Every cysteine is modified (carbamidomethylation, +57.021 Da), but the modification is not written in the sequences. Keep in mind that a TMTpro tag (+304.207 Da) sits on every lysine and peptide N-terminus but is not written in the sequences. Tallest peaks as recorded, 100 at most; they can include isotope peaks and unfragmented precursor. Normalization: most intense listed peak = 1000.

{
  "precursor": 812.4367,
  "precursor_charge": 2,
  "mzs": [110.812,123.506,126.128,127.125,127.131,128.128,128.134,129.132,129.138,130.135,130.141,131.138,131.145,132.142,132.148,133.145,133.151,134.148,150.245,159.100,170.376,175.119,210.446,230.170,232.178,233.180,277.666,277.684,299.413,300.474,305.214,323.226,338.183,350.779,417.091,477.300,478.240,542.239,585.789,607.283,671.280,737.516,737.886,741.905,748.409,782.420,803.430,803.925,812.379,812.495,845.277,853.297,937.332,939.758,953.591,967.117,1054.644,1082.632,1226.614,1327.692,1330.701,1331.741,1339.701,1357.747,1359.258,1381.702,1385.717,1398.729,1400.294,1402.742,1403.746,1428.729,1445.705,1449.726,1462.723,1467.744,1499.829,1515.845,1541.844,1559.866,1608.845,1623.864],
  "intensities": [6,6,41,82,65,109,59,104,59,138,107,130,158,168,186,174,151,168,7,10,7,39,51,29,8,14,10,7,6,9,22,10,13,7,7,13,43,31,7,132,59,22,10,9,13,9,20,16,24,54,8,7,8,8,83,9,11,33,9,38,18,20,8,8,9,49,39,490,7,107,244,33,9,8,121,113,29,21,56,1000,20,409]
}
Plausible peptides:
  KTDEGM[Oxidation]YR	0.90
Matched intensity: 50% | Backbone bonds with an ion: 5 of 7 | Protein match: Neural cell adhesion molecule 1 (NCAM1, A0A9F5MQT0) | Location: 177-184 | Order not shown by the fragments: T2-D3, G5-M6
Peak annotations: 175.119 y1; 338.183 y2; 542.239 y4; 671.280 y5; 737.516 b1; 953.591 b3; 1082.632 b4; 478.240 y4-CH4SO; 607.283 y5-CH4SO; 1054.644 a4; 803.430 parent-H2O^2+; 1623.864 parent; 305.214 intact tag; 126.128 tag reporter; 127.125 tag reporter; 127.131 tag reporter; 128.128 tag reporter; 128.134 tag reporter; 129.132 tag reporter; 129.138 tag reporter; 130.135 tag reporter; 130.141 tag reporter; 131.138 tag reporter; 131.145 tag reporter; 132.142 tag reporter; 132.148 tag reporter; 133.145 tag reporter; 133.151 tag reporter; 134.148 tag reporter; 803.925 parent-H2O^2+ isotope

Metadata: Sample organism: Python bivittatus. Conditions of this sample: material: heart ventricle tissue; mixed: pooled feeding timepoints (TMT multiplex). Protease used: trypsin. Spectra were acquired on Q Exactive HF-X. These are deconvoluted peaks, so an ion of higher charge, the precursor included, can appear at its 1+ m/z.